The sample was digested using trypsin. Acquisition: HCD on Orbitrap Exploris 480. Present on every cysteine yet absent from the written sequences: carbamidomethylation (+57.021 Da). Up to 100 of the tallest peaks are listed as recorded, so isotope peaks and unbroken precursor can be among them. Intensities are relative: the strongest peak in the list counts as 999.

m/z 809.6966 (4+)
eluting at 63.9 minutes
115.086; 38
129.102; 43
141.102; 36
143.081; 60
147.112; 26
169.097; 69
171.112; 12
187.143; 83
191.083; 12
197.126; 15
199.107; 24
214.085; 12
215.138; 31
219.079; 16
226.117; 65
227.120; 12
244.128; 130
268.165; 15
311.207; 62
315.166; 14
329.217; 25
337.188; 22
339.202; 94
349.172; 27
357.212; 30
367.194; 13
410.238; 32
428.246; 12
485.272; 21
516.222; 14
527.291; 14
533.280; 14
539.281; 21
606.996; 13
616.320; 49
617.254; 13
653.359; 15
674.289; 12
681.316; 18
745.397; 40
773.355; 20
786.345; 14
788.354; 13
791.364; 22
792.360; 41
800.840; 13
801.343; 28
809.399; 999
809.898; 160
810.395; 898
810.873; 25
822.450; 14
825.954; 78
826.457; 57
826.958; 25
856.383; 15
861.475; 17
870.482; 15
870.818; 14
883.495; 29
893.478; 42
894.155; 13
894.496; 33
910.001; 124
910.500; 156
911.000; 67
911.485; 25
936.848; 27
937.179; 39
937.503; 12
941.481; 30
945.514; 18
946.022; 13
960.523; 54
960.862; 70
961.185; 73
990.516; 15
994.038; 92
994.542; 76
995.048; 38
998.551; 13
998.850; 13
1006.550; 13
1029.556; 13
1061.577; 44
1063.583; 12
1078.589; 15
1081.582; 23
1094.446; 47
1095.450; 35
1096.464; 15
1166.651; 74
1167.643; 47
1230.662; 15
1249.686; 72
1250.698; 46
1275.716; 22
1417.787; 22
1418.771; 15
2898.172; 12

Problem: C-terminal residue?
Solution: It is lysine (K).

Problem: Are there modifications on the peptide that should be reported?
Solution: Modifications to report: none.

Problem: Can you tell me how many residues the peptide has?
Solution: 33 amino acid residues.

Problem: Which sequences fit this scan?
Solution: AATIAEAVRPTPAPAPAPTSAKPKPVEPAVSDK
Reliability: near certain, 99%
Other contenders: -

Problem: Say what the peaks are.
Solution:
m/z 115.09: a2
m/z 129.10: y1-H2O
m/z 141.10: int(PA-CO)
m/z 143.08: b2
m/z 147.11: y1
m/z 169.10: int(PA)
m/z 171.11: int(AV)
m/z 187.14: int(TI-CO)
m/z 197.13: int(PV)
m/z 199.11: int(PT)
m/z 215.14: int(TI)
m/z 226.12: b3-H2O
m/z 227.12: b3-H2O isotope
m/z 244.13: b3
m/z 268.17: int(PAV)
m/z 329.22: a4
m/z 337.19: int(PAPA)
m/z 339.20: b4-H2O
m/z 349.17: y3
m/z 357.21: b4
m/z 367.19: int(PTPA)
m/z 410.24: b5-H2O
m/z 428.25: b5
m/z 485.27: int(PTSAK)
m/z 539.28: b6-H2O
m/z 607.00: y18³⁺
m/z 616.32: y6
m/z 825.95: y16²⁺
m/z 826.46: y16²⁺ isotope
m/z 826.96: y16²⁺ 2nd isotope
m/z 861.48: y17²⁺
m/z 883.50: b9
m/z 910.00: y18²⁺
m/z 910.50: y18²⁺ isotope
m/z 911.00: y18²⁺ 2nd isotope
m/z 936.85: y28³⁺
m/z 937.18: y28³⁺ isotope
m/z 941.48: y9
m/z 945.51: y19²⁺
m/z 946.02: y19²⁺ isotope
m/z 960.52: y29³⁺
m/z 960.86: y29³⁺ isotope
m/z 994.04: y20²⁺
m/z 994.54: y20²⁺ isotope
m/z 995.05: y20²⁺ 2nd isotope
m/z 1029.56: y21²⁺
m/z 1063.58: b11-H2O
m/z 1081.58: b11
m/z 1166.65: y11
m/z 1249.69: b13
m/z 1250.70: b13 isotope
m/z 1417.79: b15

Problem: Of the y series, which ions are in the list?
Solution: y1, y3, y6, y9, y11, y16, y17, y18, y19, y20, y21, y28 and y29.

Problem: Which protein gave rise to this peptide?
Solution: Transmembrane protein (RL4498, Q1MAQ4, Rhizobium johnstonii), residues 474 to 506 (shared; other genes: 1).

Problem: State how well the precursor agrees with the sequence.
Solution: Calculated m/z 809.6976 implies an error of -1.2 ppm.

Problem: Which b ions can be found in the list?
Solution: b2, b3, b4, b5, b9, b11, b13 and b15.